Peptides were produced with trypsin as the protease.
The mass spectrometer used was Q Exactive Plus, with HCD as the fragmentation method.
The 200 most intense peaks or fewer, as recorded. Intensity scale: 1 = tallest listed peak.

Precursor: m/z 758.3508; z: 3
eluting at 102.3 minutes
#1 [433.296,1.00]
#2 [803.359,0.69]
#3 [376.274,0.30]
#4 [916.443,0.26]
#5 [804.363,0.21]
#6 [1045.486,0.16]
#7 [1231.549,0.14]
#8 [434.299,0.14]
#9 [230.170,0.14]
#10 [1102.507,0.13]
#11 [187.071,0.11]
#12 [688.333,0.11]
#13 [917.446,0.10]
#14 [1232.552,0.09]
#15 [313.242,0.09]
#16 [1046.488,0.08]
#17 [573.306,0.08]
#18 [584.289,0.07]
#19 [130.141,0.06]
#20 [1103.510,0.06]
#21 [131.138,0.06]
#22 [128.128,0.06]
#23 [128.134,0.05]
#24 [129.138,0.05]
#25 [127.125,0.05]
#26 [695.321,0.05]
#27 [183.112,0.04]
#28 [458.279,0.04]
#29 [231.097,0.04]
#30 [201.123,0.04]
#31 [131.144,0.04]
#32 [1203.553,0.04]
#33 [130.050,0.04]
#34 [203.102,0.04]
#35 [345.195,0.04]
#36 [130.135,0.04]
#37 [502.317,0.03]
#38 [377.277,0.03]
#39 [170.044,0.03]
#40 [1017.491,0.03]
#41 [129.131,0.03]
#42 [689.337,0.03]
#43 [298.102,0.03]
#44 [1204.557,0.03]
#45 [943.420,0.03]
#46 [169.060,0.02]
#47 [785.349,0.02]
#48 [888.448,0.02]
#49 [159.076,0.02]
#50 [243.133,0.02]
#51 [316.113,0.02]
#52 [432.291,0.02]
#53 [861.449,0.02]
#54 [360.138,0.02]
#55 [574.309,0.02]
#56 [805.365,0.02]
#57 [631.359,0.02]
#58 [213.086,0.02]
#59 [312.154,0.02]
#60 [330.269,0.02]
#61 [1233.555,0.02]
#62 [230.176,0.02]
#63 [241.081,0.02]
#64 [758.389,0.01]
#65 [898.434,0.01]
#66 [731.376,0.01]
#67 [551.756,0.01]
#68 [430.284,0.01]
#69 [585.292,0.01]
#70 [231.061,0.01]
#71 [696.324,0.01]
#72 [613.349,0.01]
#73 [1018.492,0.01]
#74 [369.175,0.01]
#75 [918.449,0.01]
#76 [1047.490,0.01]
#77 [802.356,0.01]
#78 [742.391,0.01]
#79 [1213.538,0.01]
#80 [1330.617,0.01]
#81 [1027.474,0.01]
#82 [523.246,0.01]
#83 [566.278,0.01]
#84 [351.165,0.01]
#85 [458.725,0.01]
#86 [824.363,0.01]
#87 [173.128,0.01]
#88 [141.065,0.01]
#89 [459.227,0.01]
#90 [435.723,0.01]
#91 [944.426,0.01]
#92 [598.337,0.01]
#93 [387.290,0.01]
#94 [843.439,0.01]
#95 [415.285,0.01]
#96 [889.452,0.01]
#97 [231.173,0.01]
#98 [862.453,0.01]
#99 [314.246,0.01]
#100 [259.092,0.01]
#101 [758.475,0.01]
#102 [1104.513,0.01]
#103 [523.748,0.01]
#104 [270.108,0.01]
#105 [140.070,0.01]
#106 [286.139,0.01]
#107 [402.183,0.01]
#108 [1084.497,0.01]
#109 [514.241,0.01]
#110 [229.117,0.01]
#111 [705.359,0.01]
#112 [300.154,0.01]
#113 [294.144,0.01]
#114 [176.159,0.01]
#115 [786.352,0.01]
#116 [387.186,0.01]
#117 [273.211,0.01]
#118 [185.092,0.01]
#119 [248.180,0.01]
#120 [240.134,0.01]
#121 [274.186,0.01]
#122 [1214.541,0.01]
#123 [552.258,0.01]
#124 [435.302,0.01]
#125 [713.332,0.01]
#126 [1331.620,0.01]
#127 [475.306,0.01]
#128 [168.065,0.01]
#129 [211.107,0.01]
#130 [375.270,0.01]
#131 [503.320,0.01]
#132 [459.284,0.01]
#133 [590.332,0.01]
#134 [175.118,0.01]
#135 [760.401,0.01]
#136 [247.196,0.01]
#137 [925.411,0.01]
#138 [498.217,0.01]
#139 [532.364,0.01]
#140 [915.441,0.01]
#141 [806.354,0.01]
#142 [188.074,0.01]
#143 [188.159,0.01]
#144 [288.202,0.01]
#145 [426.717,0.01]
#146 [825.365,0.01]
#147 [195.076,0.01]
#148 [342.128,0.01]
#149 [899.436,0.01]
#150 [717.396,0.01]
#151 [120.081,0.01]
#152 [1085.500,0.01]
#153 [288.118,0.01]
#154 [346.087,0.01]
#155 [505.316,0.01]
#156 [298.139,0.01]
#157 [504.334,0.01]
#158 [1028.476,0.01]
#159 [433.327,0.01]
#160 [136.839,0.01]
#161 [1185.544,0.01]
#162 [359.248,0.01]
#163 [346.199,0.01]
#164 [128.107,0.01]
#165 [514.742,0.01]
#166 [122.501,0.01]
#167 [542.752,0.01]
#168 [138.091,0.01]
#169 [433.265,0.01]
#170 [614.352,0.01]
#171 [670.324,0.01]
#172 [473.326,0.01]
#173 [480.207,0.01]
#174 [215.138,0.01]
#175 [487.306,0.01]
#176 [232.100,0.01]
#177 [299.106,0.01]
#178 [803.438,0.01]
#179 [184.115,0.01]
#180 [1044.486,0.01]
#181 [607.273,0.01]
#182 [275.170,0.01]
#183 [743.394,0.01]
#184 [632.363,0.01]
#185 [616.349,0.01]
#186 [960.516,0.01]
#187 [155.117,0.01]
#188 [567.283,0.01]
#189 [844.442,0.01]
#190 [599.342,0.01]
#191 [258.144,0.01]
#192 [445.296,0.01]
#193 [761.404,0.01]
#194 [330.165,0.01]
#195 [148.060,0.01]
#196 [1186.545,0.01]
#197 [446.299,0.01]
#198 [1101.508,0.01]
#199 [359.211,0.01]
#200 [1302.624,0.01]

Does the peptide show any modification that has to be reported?
Yes, list a TMT 6/10/11-plex tag on the N-terminus, trioxidation on C14 and a TMT 6/10/11-plex tag on K16.

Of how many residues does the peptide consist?
Its length is 16 residues.

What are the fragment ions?
376.274 [y1] | 433.296 [y2] | 584.289 [y3] | 713.332 [y4] | 943.420 [y6] | 345.195 [b1] | 458.279 [b2] | 573.306 [b3] | 688.333 [b4] | 803.359 [b5] | 916.443 [b6] | 1045.486 [b7] | 1102.507 [b8] | 1231.549 [b9] | 1330.617 [b10] | 359.248 [y1-NH3] | 415.285 [y2-H2O] | 566.278 [y3-H2O] | 695.321 [y4-H2O] | 824.363 [y5-H2O] | 925.411 [y6-H2O] | 670.324 [b4-H2O] | 785.349 [b5-H2O] | 898.434 [b6-H2O] | 1027.474 [b7-H2O] | 1084.497 [b8-H2O] | 1213.538 [b9-H2O] | 430.284 [a2] | 888.448 [a6] | 1017.491 [a7] | 1203.553 [a9] | 1302.624 [a10] | 159.076 [EG-CO internal] | 169.060 [EG-H2O internal] | 173.128 [VT-CO internal] | 183.112 [VT-H2O internal] | 187.071 [EG internal] | 201.123 [VT internal] | 203.102 [TE-CO internal] | 213.086 [TE-H2O internal] | 215.138 [LE-CO internal] | 229.117 [ID internal] | 231.061 [DD internal] | 231.097 [TE internal] | 241.081 [EE-H2O internal] | 243.133 [LE internal] | 259.092 [EE internal] | 286.139 [GEV internal] | 298.102 [EGE-H2O internal] | 300.154 [LEG internal] | 312.154 [EVT-H2O internal] | 316.113 [EGE internal] | 330.165 [EVT internal] | 342.128 [TEE-H2O internal] | 346.087 [DDD internal] | 360.138 [TEE internal] | 387.186 [GEVT internal] | 230.170 [whole tag] | 127.125 [reporter] | 128.128 [reporter] | 128.134 [reporter] | 129.131 [reporter] | 129.138 [reporter] | 130.135 [reporter] | 130.141 [reporter] | 131.138 [reporter] | 131.144 [reporter] | 184.115 [VT-H2O internal 13C] | 188.074 [EG internal 13C] | 232.100 [TE internal 13C] | 299.106 [EGE-H2O internal 13C] | 346.199 [b1 13C] | 377.277 [y1 13C] | 434.299 [y2 13C] | 435.302 [y2 13C2] | 459.284 [b2 13C] | 567.283 [y3-H2O 13C] | 574.309 [b3 13C] | 585.292 [y3 13C] | 689.337 [b4 13C] | 696.324 [y4-H2O 13C] | 786.352 [b5-H2O 13C] | 804.363 [b5 13C] | 805.365 [b5 13C2] | 825.365 [y5-H2O 13C] | 889.452 [a6 13C] | 899.436 [b6-H2O 13C] | 917.446 [b6 13C] | 918.449 [b6 13C2] | 944.426 [y6 13C] | 1018.492 [a7 13C] | 1028.476 [b7-H2O 13C] | 1046.488 [b7 13C] | 1047.490 [b7 13C2] | 1085.500 [b8-H2O 13C] | 1103.510 [b8 13C] | 1104.513 [b8 13C2] | 1204.557 [a9 13C] | 1214.541 [b9-H2O 13C] | 1232.552 [b9 13C] | 1233.555 [b9 13C2] | 1331.620 [b10 13C]

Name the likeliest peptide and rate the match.
  (tmt)-DIDDDLEGEVTEEC(triox)GK(tmt) - 90%

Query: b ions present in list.
b1, b2, b3, b4, b5, b6, b7, b8, b9 and b10.